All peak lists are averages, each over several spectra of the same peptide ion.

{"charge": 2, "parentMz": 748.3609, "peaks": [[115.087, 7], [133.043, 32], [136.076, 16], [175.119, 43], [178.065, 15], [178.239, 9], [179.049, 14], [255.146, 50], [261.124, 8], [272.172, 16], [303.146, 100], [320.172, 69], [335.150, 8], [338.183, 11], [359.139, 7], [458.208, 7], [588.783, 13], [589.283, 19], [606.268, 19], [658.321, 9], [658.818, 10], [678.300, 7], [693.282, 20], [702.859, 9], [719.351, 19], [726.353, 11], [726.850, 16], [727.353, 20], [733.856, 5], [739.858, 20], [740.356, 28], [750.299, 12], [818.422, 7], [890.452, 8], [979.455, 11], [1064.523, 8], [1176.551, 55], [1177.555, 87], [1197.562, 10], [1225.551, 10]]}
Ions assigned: 175.119 y1 +R; 272.172 y2 +P; 606.268 y5 +SSC[Carbamidomethyl]; 719.351 y6 +I; 818.422 y7 +V; 1176.551 y10 +PTC[Carbamidomethyl]; 588.783 y10^2; 320.172 b2 +YR; 678.300 b5 +PTC[Carbamidomethyl]; 890.452 b7 +VI; 1064.523 b9 +SS; 255.146 y2-17; 658.321 y11-17^2; 303.146 b2-17; 359.139 internal-PTC[Carbamidomethyl]; 458.208 internal-PTC[Carbamidomethyl]V; 133.043 immonium C(cam); 136.076 immonium Y; 589.283 y10^2 13C; 658.818 y11-17^2 13C
Best candidate: YRPTC[Carbamidomethyl]VISSC[Carbamidomethyl]PR
Confidence in the match: 99%
Formula: C62H102N20O19S2
Bond coverage: 7 of 11
Order not shown by the fragments: Y1-R2, P3-C5

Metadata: The biological source of the sample is Homo sapiens. Ion dissociation was performed by HCD.